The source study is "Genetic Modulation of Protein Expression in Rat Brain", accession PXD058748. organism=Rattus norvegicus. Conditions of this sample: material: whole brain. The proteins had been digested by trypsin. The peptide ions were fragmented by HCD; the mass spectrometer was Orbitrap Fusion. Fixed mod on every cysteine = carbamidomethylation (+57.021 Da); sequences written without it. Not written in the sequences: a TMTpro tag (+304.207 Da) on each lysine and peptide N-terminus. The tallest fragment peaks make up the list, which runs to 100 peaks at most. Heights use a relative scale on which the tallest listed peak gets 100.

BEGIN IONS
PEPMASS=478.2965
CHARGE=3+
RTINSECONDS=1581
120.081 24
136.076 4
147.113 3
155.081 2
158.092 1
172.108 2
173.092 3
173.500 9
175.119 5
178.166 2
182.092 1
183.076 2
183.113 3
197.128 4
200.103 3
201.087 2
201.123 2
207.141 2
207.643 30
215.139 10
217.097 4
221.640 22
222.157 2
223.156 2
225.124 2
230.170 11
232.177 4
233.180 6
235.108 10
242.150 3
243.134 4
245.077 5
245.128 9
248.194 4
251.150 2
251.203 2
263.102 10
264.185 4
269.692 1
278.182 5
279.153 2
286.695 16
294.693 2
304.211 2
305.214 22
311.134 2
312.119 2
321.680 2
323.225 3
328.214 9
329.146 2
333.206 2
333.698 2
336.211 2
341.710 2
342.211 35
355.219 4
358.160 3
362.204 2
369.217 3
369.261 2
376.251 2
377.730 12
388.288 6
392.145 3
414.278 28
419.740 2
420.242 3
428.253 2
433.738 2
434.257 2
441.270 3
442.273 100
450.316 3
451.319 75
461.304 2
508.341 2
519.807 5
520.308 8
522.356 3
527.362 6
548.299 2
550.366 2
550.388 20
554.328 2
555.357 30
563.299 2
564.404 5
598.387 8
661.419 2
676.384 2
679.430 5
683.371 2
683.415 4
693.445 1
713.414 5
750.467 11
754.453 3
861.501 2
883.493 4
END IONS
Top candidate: HLQAEVK [confident]
Mods: only the fixed ones; Monoisotopic mass: 1431.8695 Da; Cleavages seen: 6 of 6; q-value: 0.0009; Order not shown by the fragments: none
Explained peaks: int QA-CO = 172.11, int AE-CO = 173.09, int AE-H2O = 183.08, int QA = 200.10, int AE = 201.09, b1++ = 221.64, int LQ = 242.15, b2++ = 278.18, intact tag = 305.21, int QAE-H2O = 311.13, int QAE = 329.15, b3-H2O++ = 333.21, b3-NH3++ = 333.70, b3++ = 342.21, b4-NH3++ = 369.22, b4++ = 377.73, a1 = 414.28, b5-NH3++ = 433.74, b1 = 442.27, y1 = 451.32, a2 = 527.36, y2 = 550.39, b2 = 555.36, y3-H2O = 661.42, y3 = 679.43, b3 = 683.42, y4 = 750.47, b4 = 754.45, y5-NH3 = 861.50, b5 = 883.49